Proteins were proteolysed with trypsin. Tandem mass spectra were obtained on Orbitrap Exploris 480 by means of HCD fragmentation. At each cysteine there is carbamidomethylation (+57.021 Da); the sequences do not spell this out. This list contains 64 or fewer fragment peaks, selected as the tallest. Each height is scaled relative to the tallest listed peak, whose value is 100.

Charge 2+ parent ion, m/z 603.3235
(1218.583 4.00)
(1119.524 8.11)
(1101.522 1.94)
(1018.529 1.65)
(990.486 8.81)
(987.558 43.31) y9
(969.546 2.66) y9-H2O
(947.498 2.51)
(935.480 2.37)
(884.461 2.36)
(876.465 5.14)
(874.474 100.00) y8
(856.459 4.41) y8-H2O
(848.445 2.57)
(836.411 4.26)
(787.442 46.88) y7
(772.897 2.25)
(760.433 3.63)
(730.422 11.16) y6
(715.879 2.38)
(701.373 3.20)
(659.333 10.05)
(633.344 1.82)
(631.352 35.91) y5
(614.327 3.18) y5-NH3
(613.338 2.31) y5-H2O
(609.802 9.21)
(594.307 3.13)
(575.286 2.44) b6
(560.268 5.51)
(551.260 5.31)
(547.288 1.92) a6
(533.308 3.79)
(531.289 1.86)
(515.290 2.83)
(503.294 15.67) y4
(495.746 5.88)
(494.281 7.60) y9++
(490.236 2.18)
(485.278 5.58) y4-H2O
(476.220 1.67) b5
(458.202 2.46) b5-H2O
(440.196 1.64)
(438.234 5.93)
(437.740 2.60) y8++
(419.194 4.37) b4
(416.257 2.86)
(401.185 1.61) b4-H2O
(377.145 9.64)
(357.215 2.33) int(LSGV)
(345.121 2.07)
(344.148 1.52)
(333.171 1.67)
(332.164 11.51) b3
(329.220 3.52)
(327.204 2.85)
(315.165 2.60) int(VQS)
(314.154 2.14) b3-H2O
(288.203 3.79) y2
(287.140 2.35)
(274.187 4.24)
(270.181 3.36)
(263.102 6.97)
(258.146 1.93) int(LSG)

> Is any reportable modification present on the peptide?
Negative.

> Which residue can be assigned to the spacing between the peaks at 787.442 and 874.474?
The two peaks differ by 87.032; this matches serine (S), residue mass 87.032.

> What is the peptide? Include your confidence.
SMLSGVQSQLR
ID confidence: strong, 90%

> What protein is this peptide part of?
GAF domain protein (MXAN_2370, Q1D9T3), residues 165 to 175.